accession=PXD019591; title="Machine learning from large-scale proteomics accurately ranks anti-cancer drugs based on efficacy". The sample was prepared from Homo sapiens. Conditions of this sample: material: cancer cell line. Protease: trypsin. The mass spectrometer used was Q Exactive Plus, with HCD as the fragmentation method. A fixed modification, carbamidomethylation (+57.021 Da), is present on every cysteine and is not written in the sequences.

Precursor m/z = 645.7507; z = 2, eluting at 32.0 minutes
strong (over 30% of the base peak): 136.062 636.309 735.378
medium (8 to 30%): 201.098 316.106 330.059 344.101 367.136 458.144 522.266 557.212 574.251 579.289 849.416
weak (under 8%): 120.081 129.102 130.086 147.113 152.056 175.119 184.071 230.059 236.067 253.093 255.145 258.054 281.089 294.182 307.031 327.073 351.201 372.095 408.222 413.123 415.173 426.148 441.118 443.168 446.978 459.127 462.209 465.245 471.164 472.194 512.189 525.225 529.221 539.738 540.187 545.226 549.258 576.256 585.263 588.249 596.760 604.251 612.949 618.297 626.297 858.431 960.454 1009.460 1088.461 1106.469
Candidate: NS[Phospho]CNVGGGGGGFK (99%)
Chemical formula: C48H76N17O21PS
Theoretical neutral mass: 1289.4860 Da
Mass error: +0.7 ppm
Bonds covered: 11 of 12
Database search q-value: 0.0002
Species: Homo sapiens
Order not fixed by the main ion series: N1-S2
Peak annotations:
y1: 147.11
y2: 294.18
y3: 351.20
y4: 408.22
y5: 465.25
y6: 522.27
y7: 579.29
y8: 636.31
y9: 735.38
y10: 849.42
y11: 1009.46
y1-H2O: 129.10
y1-NH3: 130.09
y12-H3PO4++: 539.74
b2-H3PO4: 184.07
b3-H3PO4: 344.10
b4-H3PO4: 458.14
b5-H3PO4: 557.21
p-H3PO4++: 596.76
Imm-F: 120.08